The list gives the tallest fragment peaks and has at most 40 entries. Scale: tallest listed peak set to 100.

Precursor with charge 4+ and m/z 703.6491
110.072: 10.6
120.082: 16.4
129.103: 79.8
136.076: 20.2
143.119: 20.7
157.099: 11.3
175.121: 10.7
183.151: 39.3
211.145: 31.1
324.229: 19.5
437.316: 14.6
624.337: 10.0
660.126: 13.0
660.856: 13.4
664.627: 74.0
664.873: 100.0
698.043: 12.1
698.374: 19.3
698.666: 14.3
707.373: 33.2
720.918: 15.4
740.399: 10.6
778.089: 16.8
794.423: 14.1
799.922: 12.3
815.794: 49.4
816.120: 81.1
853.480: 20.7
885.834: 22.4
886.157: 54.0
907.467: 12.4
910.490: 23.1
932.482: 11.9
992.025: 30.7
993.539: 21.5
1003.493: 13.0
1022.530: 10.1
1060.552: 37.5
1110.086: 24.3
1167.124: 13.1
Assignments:
- immonium H, 110.072
- a2, 129.103
- immonium Y, 136.076
- b2, 157.099
- y1, 175.121
- int(PLI), 324.229
- int(PLIL), 437.316
- y22 4+, 664.627
- y22 4+ 13C, 664.873
- y17 3+, 707.373
- y12 2+, 720.918
- y18 3+, 740.399
- y19 3+, 778.089
- y20 3+, 815.794
- y21 3+, 853.480
- y22 3+, 885.834
- y15 2+, 910.490
- y16 2+, 992.025
- y17 2+, 1060.552
- y18 2+, 1110.086
Sequence: GVPLILVHYDTYTTIEKISHLSRR
Certainty: 90%
PTMs: none | Calculated monoisotopic mass: 2810.5443 Da | Mass error: +8.2 ppm | Intensity explained: 59% | Bonds covered: 10 of 23 | Protein: DRTGG domain-containing protein (SAMN02745219_01242, A0A1M6EMC6) | Measured neutral mass: 2810.567 Da

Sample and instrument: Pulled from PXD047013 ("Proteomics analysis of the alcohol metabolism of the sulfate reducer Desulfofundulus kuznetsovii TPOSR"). Sampled organism(s): Desulfofundulus sp. TPOSR. Proteins were proteolysed with trypsin. The spectra come from Orbitrap Exploris 480, and fragmentation was by HCD.